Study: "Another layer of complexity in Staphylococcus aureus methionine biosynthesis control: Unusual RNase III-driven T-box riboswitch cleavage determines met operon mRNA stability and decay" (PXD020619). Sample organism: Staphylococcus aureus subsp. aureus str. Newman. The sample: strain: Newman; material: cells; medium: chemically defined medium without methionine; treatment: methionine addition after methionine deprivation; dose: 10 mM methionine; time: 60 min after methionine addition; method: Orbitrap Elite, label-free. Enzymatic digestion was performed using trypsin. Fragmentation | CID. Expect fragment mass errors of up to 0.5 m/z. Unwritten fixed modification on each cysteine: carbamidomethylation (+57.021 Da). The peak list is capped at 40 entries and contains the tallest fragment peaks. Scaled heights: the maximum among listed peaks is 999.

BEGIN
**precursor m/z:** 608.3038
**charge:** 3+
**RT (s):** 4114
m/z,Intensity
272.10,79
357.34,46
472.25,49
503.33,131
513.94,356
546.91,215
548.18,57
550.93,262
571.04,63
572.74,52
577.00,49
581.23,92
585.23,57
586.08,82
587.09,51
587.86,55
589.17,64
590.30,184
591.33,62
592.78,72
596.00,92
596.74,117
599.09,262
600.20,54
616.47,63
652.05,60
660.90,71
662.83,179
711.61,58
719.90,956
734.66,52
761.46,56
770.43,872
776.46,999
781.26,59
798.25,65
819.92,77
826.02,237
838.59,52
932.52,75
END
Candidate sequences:
1. GDVINYNGKDMILNEK (0.99)
Modified residues: none; Formula: C78H127N21O27S; Calculated monoisotopic mass: 1821.8931 Da; Precursor error: -1.9 ppm; Matched intensity: 43%; Bonds covered: 7 of 15; Protein: Ribonuclease J 2 (rnj2, Q99UJ7); Location: 421-436; Species: Staphylococcus aureus; Measured neutral mass: 1821.890 Da
Fragment matches: 272.10 is b3; 503.33 is y4; 581.23 is y10 2+; 616.47 is y5; 660.90 is b12 2+; 662.83 is y11 2+; 719.90 is y12 2+; 776.46 is b7 or y13 2+; 826.02 is y14 2+